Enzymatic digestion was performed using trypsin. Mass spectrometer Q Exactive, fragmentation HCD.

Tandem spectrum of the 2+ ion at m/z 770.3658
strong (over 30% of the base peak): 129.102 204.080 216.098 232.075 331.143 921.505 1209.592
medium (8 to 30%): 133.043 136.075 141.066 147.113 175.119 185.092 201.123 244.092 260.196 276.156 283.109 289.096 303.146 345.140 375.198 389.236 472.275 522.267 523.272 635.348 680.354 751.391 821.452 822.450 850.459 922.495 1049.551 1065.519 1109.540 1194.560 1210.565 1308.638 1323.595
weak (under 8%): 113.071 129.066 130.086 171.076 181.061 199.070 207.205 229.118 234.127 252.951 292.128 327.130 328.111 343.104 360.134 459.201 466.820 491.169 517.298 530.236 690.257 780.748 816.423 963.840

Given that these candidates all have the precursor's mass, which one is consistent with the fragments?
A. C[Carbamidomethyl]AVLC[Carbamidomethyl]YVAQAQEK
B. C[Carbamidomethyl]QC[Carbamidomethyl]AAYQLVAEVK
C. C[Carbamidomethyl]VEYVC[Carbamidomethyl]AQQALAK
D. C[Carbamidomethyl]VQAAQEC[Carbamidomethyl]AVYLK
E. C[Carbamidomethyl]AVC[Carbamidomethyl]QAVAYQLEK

C[Carbamidomethyl]AVC[Carbamidomethyl]QAVAYQLEK (E). Matched b and y ions stand at 6 for A, 2 for B, 1 for C, 4 for D and 15 for E.

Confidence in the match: high
Peaks accounted for:
y1+	147.11
y2+	276.16
y3+	389.24
y4+	517.30
y5+	680.35
y6+	751.39
y7+	850.46
y8+	921.51
y9+	1049.55
y10+	1209.59
y11+	1308.64
b2+	232.08
b3+	331.14
b4+	491.17
b6+	690.26
y1-H2O+	129.10
y1-NH3+	130.09
a1+	133.04
a2+	204.08
a3+	303.15
internal C[Carbamidomethyl]Q	289.10
internal YQ	292.13
internal AVC[Carbamidomethyl]Q	459.20
imm(Y)	136.08